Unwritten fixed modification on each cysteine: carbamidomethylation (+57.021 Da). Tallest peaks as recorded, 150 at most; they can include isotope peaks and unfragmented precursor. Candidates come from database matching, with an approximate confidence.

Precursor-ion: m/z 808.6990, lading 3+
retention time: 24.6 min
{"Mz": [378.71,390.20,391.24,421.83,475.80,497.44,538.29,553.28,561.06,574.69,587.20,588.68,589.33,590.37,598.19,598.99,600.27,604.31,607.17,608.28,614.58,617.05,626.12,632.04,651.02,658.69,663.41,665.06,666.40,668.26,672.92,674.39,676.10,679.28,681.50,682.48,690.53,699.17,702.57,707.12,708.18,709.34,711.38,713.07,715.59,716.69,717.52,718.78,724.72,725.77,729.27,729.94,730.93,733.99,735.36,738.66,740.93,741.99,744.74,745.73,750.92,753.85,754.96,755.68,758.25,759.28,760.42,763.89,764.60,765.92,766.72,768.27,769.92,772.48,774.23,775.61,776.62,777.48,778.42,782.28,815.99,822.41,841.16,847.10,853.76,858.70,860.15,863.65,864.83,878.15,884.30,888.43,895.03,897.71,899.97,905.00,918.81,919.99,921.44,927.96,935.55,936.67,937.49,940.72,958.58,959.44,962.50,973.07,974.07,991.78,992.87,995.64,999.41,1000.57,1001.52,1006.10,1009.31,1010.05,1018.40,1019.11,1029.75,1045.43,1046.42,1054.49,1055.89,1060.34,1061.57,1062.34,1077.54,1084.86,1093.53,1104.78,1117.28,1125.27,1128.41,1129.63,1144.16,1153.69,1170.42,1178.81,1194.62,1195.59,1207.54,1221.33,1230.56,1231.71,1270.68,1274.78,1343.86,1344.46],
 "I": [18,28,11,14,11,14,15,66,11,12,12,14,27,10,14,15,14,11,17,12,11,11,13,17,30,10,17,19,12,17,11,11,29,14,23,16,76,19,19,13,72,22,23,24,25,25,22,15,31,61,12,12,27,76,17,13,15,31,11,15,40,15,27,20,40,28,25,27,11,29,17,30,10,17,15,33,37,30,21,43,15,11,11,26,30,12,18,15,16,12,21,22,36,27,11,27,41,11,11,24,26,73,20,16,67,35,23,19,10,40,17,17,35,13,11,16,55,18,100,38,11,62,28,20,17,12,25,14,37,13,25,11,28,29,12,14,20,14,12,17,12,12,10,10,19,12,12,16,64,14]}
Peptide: not identified

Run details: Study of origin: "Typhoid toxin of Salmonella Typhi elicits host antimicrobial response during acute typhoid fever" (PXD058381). The sample was taken from Homo sapiens. The peptides come from proteins digested with trypsin. Which instrument and fragmentation? LTQ Orbitrap Elite and CID. Fragments were measured at unit resolution, so match them within 0.5 m/z.